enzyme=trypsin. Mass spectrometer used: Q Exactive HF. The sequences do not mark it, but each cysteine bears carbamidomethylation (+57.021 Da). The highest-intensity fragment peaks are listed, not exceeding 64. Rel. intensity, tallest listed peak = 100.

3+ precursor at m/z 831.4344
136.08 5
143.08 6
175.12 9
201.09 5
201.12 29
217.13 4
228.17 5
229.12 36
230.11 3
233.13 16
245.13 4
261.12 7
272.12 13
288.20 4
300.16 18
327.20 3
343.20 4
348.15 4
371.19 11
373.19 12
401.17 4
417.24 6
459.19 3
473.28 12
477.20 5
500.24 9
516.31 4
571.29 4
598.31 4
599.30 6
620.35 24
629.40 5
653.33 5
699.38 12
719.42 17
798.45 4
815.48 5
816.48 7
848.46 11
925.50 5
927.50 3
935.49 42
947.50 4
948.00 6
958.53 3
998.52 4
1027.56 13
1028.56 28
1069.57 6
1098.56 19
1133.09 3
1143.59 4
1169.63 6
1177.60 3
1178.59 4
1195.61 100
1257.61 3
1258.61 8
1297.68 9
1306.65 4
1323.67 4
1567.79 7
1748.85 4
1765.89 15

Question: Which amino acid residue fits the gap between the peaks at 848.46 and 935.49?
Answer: A residue mass of 87.03, that of serine (S), matches the observed gap of 87.03.

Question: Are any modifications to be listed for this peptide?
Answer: No, none.

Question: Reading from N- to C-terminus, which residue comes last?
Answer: Arginine [R].

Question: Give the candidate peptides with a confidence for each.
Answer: VEAAEVKPTPFQPYSEVFGLQR [very high]

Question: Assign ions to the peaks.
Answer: imm. Y at 136.08 | AA internal at 143.08 | y1 at 175.12 | EA internal at 201.09 | a2 at 201.12 | PF-CO internal at 217.13 | VK internal at 228.17 | b2 at 229.12 | PY-CO internal at 233.13 | PF internal at 245.13 | PY internal at 261.12 | EAA internal at 272.12 | b3 at 300.16 | KPT internal at 327.20 | a4 at 343.20 | PYS internal at 348.15 | b4 at 371.19 | PFQ internal at 373.19 | EAAE internal at 401.17 | y4 at 473.28 | PYSE internal at 477.20 | b5 at 500.24 | PTPFQ internal at 571.29 | y10^2 at 598.31 | b6 at 599.30 | y5 at 620.35 | y11-H2O^2 at 653.33 | y6 at 719.42 | y7 at 848.46 | b9 at 925.50 | y8 at 935.49 | y16^2 at 947.50 | y16^2 13C at 948.00 | y9 at 1098.56 | b11 at 1169.63 | y10-H2O at 1177.60 | y10-NH3 at 1178.59 | y10 at 1195.61 | b12 at 1297.68 | y11-NH3 at 1306.65 | y11 at 1323.67 | y13 at 1567.79 | y15-NH3 at 1748.85 | y15 at 1765.89